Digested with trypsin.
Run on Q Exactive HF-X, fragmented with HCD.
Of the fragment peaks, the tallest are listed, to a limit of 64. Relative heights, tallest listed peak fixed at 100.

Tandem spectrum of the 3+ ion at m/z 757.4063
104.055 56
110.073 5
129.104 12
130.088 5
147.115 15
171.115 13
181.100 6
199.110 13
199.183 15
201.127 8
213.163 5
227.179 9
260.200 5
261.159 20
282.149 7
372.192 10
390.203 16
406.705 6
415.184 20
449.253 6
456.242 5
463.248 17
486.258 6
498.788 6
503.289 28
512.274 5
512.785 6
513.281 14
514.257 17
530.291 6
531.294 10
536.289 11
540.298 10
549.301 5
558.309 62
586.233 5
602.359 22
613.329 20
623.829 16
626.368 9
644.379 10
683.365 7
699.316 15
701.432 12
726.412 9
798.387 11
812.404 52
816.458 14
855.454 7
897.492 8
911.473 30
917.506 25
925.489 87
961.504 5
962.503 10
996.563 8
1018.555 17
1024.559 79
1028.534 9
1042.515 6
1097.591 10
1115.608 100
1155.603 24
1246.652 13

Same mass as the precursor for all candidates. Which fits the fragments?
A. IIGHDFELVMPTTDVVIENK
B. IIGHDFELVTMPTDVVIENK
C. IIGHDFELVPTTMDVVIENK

Candidate A: IIGHDFELVMPTTDVVIENK. The b and y ion matches total 22 for A, 18 for B and 17 for C.

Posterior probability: 0.99
Ion assignments: {"y1": 147.12, "y2": 261.16, "y3": 390.20, "y4": 503.29, "y5": 602.36, "y6": 701.43, "y7": 816.46, "y8": 917.51, "y9": 1018.56, "y10": 1115.61, "y10++": 558.31, "y11": 1246.65, "y11++": 623.83, "b2": 227.18, "b5": 536.29, "b6": 683.37, "b7": 812.40, "b7++": 406.71, "b8": 925.49, "b8++": 463.25, "b9": 1024.56, "b9++": 512.79, "b10": 1155.60, "y1-H2O": 129.10, "y1-NH3": 130.09, "y3-H2O": 372.19, "y4-NH3": 486.26, "y10-H2O": 1097.59, "y10-H2O++": 549.30, "a2": 199.18, "a8": 897.49, "a9": 996.56, "int(IG)": 171.12, "int(PT-H2O)": 181.10, "int(PT)": 199.11, "int(LV)": 213.16, "int(PTTDV)": 514.26, "int(PTTDVV)": 613.33, "M immonium": 104.06, "H immonium": 110.07}